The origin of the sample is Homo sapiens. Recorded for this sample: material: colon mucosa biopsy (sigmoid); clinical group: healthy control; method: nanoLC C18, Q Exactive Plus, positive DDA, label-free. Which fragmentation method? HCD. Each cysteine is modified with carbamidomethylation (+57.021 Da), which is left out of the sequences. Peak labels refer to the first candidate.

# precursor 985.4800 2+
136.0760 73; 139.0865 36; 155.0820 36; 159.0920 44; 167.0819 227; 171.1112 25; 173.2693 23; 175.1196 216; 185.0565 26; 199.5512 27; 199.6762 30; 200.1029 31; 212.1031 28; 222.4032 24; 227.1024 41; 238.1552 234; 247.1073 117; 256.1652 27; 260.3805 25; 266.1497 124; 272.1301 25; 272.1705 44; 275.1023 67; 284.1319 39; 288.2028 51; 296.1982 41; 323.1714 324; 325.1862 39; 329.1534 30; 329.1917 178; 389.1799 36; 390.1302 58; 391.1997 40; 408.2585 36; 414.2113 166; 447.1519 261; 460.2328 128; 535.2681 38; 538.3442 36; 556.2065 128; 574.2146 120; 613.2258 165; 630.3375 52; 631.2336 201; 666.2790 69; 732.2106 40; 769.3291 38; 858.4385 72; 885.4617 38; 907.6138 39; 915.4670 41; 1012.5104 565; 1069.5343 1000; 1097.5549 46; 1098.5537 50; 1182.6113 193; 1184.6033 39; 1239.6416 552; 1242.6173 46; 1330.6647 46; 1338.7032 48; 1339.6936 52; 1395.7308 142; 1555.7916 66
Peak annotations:
175.1196  y1
272.1705  y2
329.1917  y3
460.2328  y4
630.3375  y6
858.4385  y8
915.4670  y9
1012.5104  y10
1069.5343  y11
535.2681  y11(2+)
1182.6113  y12
1239.6416  y13
1338.7032  y14
1395.7308  y15
275.1023  b2
390.1302  b3
447.1519  b4
247.1073  a2
155.0820  internal GP
171.1112  internal GL
212.1031  internal GPG
325.1862  internal GLGP
136.0760  immonium Y
Ranking:
* [Gln->pyro-Glu]-QYDGKGVGLGPGPMGLMGPR	highly likely
Mass error: -4.8 ppm; Explained intensity: 58%; Cleavages seen: 16 of 19; Precursor neutral mass: 1968.945 Da; Residues whose order the peaks leave open: Q1-Y2, P13-M14, G15-L16